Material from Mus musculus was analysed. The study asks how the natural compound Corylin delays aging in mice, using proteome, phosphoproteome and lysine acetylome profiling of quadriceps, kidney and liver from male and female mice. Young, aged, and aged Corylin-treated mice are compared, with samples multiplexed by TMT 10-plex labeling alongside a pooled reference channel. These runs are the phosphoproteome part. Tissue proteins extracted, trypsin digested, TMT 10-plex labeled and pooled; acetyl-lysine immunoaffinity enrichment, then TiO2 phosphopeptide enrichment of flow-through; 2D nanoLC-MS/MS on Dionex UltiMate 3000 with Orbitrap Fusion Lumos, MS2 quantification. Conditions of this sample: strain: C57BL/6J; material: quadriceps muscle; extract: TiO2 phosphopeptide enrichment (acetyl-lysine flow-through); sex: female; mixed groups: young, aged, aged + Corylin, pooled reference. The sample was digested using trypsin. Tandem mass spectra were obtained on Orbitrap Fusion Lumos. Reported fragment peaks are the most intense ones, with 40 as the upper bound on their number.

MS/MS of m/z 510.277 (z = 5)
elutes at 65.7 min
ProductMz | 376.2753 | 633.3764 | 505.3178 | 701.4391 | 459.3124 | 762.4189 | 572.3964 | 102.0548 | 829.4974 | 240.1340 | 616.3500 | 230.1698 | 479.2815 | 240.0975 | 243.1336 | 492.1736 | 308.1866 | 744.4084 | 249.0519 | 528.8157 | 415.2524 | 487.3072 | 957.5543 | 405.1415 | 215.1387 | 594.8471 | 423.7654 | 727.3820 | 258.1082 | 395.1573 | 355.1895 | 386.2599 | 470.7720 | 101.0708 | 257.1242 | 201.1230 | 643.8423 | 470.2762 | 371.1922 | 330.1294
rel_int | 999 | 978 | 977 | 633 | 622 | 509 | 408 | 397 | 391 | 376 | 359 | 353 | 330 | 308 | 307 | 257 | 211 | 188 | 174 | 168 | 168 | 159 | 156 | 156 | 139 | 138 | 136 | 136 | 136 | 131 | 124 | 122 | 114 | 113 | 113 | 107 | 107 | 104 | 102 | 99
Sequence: TK(tmt)LEQQVDDLEGSLEQEK(tmt)
Conf.: 99%
Other contenders: none close
Elemental formula: C103[13C]8H185N25[15N]2O40
Calculated mass: 2546.3481 Da
Share of listed intensity explained: 85%
Bonds covered: 11 of 17
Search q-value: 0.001
Assignments: 376.2753 = y1 | 505.3178 = y2 | 633.3764 = y3 | 762.4189 = y4 | 459.3124 = b2 | 572.3964 = b3 | 701.4391 = b4 | 829.4974 = b5 | 415.2524 = b5 2+ | 957.5543 = b6 | 479.2815 = b6 2+ | 528.8157 = b7 2+ | 643.8423 = b9 2+ | 487.3072 = y2-H2O | 616.3500 = y3-NH3 | 308.1866 = y3-H2O 2+ | 744.4084 = y4-H2O | 470.2762 = b6-H2O 2+ | 470.7720 = b6-NH3 2+ | 201.1230 = internal-SL | 215.1387 = internal-LE-CO | 240.0975 = internal-EQ-H2O | 243.1336 = internal-LE | 257.1242 = internal-QQ | 258.1082 = internal-EQ | 330.1294 = internal-VDD | 371.1922 = internal-LEQ | 101.0708 = imm(Q) | 102.0548 = imm(E) | 230.1698 = intact tag